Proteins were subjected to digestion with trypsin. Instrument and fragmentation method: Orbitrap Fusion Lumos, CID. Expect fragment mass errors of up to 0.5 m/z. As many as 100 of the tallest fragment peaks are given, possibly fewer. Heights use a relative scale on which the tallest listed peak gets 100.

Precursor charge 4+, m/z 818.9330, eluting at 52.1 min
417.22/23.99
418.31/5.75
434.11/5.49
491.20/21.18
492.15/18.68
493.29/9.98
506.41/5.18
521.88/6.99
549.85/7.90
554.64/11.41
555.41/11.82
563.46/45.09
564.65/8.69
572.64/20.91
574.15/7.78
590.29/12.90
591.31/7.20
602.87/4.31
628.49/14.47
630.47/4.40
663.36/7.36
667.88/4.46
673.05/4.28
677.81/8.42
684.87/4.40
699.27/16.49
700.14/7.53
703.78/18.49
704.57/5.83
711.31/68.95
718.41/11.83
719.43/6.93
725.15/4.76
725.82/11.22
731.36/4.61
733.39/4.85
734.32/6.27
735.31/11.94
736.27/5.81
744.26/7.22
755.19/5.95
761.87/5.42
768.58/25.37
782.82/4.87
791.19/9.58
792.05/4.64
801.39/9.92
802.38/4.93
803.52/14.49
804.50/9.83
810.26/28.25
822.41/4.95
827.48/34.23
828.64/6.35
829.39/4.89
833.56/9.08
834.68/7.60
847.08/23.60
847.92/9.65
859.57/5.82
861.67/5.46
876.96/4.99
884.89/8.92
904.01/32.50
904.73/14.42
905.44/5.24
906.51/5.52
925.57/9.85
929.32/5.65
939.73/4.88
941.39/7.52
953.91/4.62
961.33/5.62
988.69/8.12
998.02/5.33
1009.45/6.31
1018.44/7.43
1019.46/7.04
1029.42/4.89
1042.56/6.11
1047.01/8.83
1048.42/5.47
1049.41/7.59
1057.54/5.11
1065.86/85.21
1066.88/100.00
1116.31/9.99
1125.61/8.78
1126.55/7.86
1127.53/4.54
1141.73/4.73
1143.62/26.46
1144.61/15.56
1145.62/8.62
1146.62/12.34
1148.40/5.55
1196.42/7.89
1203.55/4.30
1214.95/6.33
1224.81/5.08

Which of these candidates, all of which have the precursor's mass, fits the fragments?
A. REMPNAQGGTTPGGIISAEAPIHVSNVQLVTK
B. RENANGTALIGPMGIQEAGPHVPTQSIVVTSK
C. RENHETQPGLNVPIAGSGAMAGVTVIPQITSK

A fits best. Count the b and y ions that match: 27 for A, 13 for B and 10 for C.

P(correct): 0.99
Explained peaks: y15^2 = 803.52 | y16^2 = 847.08 | y19^2 = 988.69 | y21^2 = 1065.86 | y22^2 = 1116.31 | b3 = 417.22 | b5 = 628.49 | b6 = 699.27 | b7 = 827.48 | b10 = 1042.56 | b11 = 1143.62 | b11^2 = 572.64 | b16^2 = 791.19 | b11-18 = 1125.61 | b19-18^2 = 925.57 | b3 M+1 = 418.31 | b6 M+1 = 700.14 | b7 M+1 = 828.64 | b11 M+1 = 1144.61